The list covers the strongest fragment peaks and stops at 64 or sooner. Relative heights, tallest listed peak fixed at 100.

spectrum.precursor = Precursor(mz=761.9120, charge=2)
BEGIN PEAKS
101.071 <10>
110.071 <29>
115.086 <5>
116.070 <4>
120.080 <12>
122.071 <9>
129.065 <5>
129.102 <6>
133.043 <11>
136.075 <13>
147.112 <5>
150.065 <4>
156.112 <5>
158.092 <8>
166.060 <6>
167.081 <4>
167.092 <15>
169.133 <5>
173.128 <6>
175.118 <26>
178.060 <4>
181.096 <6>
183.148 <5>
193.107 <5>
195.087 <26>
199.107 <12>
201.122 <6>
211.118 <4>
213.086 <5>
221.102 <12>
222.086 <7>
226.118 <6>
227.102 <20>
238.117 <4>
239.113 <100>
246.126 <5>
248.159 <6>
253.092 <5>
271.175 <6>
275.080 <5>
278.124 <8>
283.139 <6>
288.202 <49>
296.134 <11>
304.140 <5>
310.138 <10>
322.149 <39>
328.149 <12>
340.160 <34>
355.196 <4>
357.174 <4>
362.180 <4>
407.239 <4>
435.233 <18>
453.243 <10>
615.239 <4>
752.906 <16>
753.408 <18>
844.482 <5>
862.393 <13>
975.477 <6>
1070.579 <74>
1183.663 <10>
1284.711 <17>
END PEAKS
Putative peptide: THTIPETVLQDIR
How sure: 99%
Other candidates: n/a
Mass error: -3.7 ppm
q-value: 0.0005
Precursor neutral mass: 1521.809 Da
Fragment matches: 239.11 b(2); 1070.58 y(9); 288.20 y(2); 322.15 b(3)-H2O; 340.16 b(3); 110.07 H immonium; 175.12 y(1); 227.10 int PE; 435.23 b(4)-H2O; 753.41 precursor-H2O^2+i; 1284.71 y(11); 752.91 precursor-H2O^2; 328.15 int PET; 221.10 b(2)-H2O; 199.11 int PE-CO; 310.14 int PET-H2O; 453.24 b(4); 101.07 Q immonium; 1183.66 y(10); 158.09 y(1)-NH3; 173.13 int TV-CO; 271.18 y(2)-NH3; 201.12 int TV; 844.48 y(7); 357.17 int LQD; 211.12 a(2)

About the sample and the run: The sample was obtained from Brugia malayi. Sample conditions: material: microfilariae; time: microfilariae; treatment: PNGase F deglycosylation in 18O water; extract: total tryptic peptides (no enrichment). Digestion enzyme: trypsin. For these measurements the instrument was Q Exactive and fragmentation was done by HCD.